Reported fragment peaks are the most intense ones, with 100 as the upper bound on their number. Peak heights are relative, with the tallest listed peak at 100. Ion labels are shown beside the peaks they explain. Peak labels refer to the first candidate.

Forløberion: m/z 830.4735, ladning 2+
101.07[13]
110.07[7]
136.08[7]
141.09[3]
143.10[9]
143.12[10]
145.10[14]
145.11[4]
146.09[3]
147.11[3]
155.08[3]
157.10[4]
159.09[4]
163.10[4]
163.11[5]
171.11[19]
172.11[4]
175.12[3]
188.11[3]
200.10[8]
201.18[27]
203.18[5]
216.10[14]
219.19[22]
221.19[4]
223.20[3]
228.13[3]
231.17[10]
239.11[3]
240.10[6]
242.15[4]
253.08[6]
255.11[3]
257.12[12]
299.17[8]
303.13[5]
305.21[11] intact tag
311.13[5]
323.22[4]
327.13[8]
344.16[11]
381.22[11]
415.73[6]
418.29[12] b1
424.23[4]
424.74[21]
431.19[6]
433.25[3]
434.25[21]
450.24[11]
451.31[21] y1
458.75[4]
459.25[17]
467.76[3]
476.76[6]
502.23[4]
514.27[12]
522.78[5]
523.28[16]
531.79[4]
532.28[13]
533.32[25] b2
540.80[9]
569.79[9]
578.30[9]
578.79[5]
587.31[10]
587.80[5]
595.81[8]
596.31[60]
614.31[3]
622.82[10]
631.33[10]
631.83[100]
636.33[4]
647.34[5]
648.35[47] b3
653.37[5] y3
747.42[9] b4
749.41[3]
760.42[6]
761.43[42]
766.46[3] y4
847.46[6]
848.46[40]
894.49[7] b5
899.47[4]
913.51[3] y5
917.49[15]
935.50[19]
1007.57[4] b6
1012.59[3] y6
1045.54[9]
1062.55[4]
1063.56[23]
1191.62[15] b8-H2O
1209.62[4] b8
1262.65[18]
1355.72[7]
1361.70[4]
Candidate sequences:
#1 (+304.21)-LDDVFLSDK(+304.21) [75%]

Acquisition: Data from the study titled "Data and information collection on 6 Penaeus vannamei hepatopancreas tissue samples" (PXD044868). Sample: Penaeus vannamei. Proteins were subjected to digestion with trypsin. Acquired on Q Exactive HF.